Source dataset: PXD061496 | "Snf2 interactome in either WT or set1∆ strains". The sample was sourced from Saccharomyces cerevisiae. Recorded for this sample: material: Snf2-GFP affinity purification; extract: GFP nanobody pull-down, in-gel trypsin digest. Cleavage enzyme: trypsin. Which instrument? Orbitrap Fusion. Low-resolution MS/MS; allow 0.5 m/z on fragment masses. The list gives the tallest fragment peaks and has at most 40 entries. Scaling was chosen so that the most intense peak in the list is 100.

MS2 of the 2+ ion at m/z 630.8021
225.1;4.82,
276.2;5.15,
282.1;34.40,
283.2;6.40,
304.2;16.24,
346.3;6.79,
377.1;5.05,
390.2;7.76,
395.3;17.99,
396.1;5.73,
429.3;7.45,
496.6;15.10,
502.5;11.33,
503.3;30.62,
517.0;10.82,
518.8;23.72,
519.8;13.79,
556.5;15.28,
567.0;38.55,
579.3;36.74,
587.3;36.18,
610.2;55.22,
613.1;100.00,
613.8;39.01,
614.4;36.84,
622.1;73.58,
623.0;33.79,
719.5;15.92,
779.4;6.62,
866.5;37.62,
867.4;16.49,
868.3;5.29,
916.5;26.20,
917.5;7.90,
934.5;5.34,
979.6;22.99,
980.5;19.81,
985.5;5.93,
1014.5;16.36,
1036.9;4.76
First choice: SH(+57.02)IFATNEER
Confidence in the match: 70%
Runners-up: none close
Fragment matches: y(2) 304.2; y(6) 719.5; y(7) 866.5; y(8) 979.6; y(9)^2 587.3; b(2) 282.1; b(3) 395.3; b(3)-18 377.1; precursor-18^2 622.1; b(3) M+1 396.1; y(7) M+1 867.4